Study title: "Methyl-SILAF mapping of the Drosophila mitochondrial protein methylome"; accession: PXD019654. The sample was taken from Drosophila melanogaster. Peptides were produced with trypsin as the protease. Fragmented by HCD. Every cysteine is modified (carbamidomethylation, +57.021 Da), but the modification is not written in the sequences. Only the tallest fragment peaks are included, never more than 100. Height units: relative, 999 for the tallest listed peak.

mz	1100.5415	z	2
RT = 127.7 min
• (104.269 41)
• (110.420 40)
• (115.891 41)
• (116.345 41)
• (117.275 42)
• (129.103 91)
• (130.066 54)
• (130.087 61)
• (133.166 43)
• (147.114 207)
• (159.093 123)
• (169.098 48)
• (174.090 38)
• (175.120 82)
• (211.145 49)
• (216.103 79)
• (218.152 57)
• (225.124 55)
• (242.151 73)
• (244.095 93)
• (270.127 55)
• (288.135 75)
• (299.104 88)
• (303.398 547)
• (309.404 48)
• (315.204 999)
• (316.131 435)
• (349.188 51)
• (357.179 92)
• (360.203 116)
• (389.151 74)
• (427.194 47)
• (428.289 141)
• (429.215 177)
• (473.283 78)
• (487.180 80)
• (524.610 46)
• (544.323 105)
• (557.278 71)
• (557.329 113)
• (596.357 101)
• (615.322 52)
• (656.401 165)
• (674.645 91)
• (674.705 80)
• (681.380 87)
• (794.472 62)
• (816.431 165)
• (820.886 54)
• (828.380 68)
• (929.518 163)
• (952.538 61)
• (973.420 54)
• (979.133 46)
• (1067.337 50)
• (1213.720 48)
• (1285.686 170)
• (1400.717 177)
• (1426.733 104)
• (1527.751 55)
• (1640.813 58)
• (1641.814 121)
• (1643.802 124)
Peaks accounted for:
129.103	y1-H2O
130.087	y1-NH3
147.114	y1
159.093	immonium W
169.098	internal-PA
211.145	internal-IP
218.152	y2
242.151	internal-LQ
244.095	internal-QD
288.135	a2
315.204	y3
316.131	b2
357.179	internal-LQD
389.151	internal-CVE
428.289	y4
429.215	b3
487.180	internal-QDQD
557.278	b4
557.329	y5
656.401	y6
816.431	y7
929.518	y8
1285.686	y12
1400.717	y13
1643.802	y15
Leading candidate: WELQDQDGADIICVEIPAK
ID confidence: 99%
Calculated monoisotopic mass: 2199.0518 Da
Error: +7.6 ppm
Bonds covered: 13 of 18
From protein: NPC intracellular cholesterol transporter 2 homolog a (Npc2a, Q9VQ62)
Species: Drosophila melanogaster
Measured neutral mass: 2199.068 Da